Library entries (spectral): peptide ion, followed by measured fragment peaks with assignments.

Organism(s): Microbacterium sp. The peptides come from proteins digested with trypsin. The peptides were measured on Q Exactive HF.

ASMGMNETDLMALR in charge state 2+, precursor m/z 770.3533
(1062.525,999) = y9
(1250.585,748) = y11
(819.441,600) = y7
(948.479,464) = y8
(175.119,428) = y1
(603.362,384) = y5
(1193.579,321) = y10
(718.389,294) = y6
(359.240,260) = y3
(490.282,234) = y4
(189.070,216) = MG internal
(402.181,191)
(347.139,182) = b4
(113.072,162)
(1045.503,154) = y9-NH3
(642.393,78)
(272.106,77) = b3-H2O
(206.096,73)
(110.072,72)
(136.076,71)
(930.465,70) = y8-H2O
(288.201,69) = y2
(131.082,68) = a2
(276.101,67) = SMG internal
(186.086,64)
(169.096,61)
(274.087,59)
(141.067,58) = b2-H2O
(244.165,58)
(159.076,57) = b2
(129.102,56)
(191.084,55)
(562.447,55)
(328.132,54)
(384.169,53)
Certainty: very high

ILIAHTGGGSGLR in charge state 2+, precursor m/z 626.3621
(227.175,999) = b2
(704.364,662) = y8
(841.428,649) = y9
(199.180,635) = a2
(912.452,565)
(110.071,552) = imm(H)
(603.320,422) = y7
(1025.548,362) = y11
(209.103,297) = AH internal
(340.259,288) = b3
(175.119,139) = y1
(213.520,139)
(178.276,84)
Certainty: very high